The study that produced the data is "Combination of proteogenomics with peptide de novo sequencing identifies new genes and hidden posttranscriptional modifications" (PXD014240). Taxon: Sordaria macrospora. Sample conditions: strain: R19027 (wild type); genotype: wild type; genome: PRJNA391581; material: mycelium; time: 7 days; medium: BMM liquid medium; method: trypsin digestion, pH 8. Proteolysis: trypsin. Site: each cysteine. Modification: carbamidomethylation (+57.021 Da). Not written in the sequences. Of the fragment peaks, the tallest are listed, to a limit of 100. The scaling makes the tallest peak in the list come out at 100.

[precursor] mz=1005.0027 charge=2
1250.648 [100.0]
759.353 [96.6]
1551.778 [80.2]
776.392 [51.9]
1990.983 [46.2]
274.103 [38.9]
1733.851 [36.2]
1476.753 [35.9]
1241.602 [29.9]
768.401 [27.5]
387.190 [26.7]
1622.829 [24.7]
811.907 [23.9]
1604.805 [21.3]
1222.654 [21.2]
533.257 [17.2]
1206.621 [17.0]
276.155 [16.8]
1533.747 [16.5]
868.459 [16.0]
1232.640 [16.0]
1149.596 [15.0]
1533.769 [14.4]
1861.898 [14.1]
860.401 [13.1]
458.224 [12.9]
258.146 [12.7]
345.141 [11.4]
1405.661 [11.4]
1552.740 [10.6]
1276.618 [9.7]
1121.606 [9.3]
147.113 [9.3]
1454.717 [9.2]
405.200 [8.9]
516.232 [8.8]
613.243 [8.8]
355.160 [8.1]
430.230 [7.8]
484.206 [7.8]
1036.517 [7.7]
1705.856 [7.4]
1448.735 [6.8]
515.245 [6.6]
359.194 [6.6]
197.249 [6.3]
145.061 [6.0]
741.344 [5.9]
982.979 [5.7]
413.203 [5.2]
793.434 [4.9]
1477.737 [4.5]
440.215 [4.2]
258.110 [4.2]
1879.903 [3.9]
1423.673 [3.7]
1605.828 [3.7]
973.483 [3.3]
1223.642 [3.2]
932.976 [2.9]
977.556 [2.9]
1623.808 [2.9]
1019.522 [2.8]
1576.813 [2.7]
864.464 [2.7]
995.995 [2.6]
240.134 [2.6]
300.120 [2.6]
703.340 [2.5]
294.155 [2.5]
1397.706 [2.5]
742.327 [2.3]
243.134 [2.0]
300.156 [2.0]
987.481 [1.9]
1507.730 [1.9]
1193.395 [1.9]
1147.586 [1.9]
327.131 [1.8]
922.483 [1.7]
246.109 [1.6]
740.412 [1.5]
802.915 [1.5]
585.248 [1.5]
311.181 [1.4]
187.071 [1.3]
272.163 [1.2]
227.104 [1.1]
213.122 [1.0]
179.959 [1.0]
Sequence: SGEIAPGRPGNLTPEQEEK
Est. probability: 0.99
Molecular formula: C84H137N25O32
Mass error: +2.3 ppm
Matched intensity: 80%
Cleavages seen: 15 of 18
Protein match: CRAL-TRIO domain-containing protein (SMACR_05913, A0A8S8ZZF9)
Taxon: Sordaria macrospora
Order taken from the database: S1-G2, P9-G10, P14-E15
Assignments: 147.113 y1, 276.155 y2, 405.200 y3, 533.257 y4, 759.353 y6, 860.401 y7, 973.483 y8, 1241.602 y11, 1397.706 y12, 1454.717 y13, 1551.778 y14, 776.392 y14++, 1622.829 y15, 811.907 y15++, 868.459 y16++, 932.976 y17++, 145.061 b2, 274.103 b3, 387.190 b4, 458.224 b5, 768.401 b8, 922.483 b10, 1036.517 b11, 1149.596 b12, 1250.648 b13, 1476.753 b15, 1604.805 b16, 802.915 b16++, 1733.851 b17, 258.146 y2-H2O, 515.245 y4-H2O, 516.232 y4-NH3, 741.344 y6-H2O, 742.327 y6-NH3, 1533.769 y14-H2O, 440.215 b5-H2O, 1232.640 b13-H2O, 246.109 a3, 359.194 a4, 430.230 a5, 1121.606 a12, 1222.654 a13, 1576.813 a16, 1705.856 a17, 995.995 precursor-H2O++, 187.071 internal GE, 227.104 internal PE, 243.134 internal EI, 258.110 internal EQ, 300.156 internal GEI, 311.181 internal PGR, 355.160 internal PEQ, 484.206 internal PEQE, 613.243 internal PEQEE